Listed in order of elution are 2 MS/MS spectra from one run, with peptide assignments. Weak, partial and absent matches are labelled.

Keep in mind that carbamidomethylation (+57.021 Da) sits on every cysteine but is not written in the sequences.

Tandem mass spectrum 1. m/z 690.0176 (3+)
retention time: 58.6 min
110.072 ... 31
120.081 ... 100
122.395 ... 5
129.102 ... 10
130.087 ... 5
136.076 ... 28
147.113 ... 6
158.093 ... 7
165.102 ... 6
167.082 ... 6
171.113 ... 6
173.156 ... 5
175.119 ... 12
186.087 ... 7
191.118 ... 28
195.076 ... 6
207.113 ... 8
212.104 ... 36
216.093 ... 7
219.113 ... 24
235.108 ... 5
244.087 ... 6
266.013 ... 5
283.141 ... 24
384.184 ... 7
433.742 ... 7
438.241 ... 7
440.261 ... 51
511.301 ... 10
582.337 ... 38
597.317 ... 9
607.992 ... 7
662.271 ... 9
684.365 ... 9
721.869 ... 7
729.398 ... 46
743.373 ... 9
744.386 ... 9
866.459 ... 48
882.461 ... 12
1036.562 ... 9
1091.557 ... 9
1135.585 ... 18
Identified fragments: none made
Candidate: none found

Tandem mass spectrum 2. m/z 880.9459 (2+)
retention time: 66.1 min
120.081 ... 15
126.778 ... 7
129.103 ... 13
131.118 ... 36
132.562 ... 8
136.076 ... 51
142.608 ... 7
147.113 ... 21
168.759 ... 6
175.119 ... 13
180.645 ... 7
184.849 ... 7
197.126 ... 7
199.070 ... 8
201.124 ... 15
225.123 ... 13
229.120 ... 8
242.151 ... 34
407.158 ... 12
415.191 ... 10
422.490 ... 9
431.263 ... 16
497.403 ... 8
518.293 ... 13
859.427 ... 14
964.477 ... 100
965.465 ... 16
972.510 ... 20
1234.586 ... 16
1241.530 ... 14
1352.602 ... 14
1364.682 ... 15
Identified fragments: immonium F 120.081; y1-H2O 129.103; y1 147.113; b2-NH3 225.123; b2 242.151; y4 431.263; y8 859.427; y9 972.510
Candidate: IQEGVFDINNEANGIK
Posterior probability: 90%

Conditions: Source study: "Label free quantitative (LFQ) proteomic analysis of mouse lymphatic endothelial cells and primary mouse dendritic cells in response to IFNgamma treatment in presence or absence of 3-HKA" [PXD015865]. This sample is of Mus musculus origin. Cell lysates separated by 1D SDS-PAGE, 8 gel bands per lane, in-gel reduction, alkylation and trypsin/Lys-C/GluC digestion, C18 desalting; nanoLC 120 min gradient, Q Exactive HF, DDA, positive mode. Sample conditions: extract: total cell lysate, 1D gel bands. Digestion protease: trypsin.